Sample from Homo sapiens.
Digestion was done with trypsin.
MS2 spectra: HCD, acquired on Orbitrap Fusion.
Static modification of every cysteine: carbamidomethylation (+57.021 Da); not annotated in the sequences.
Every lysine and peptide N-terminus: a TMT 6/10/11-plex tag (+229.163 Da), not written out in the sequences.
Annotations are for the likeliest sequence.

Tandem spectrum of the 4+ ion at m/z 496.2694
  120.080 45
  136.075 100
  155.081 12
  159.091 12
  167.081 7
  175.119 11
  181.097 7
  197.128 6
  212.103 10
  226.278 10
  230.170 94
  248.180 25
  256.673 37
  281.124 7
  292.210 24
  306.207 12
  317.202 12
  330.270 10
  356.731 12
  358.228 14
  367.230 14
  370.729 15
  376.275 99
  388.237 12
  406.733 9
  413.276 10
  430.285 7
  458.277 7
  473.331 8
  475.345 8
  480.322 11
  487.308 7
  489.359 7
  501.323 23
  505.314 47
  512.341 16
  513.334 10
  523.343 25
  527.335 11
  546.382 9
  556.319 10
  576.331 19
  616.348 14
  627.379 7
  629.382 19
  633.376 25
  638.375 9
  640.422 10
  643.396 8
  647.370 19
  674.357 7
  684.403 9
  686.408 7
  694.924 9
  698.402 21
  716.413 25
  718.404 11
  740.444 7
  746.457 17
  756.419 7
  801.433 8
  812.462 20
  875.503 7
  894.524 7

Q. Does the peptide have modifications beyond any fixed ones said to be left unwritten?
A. No modifications to list.

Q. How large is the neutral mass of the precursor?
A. 1981.048 Da, calculated as (m/z − 1.00728) × 4.

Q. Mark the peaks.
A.
376.275: y1 +K
523.343: y2 +F
638.375: y3 +D
801.433: y4 +Y
367.230: b1 +H
627.379: b3 +LF
684.403: b4 +G
812.462: b5 +Q
406.733: b5^2+
120.080: imm(F)
136.075: imm(Y)
230.170: whole tag

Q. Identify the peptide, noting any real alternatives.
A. HLFGQPNSAYDFK
Estimated probability: 99%

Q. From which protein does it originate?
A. Structural maintenance of chromosomes protein 2 (SMC2, O95347), residues 946 to 958.

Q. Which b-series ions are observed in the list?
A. b1, b3, b4 and b5.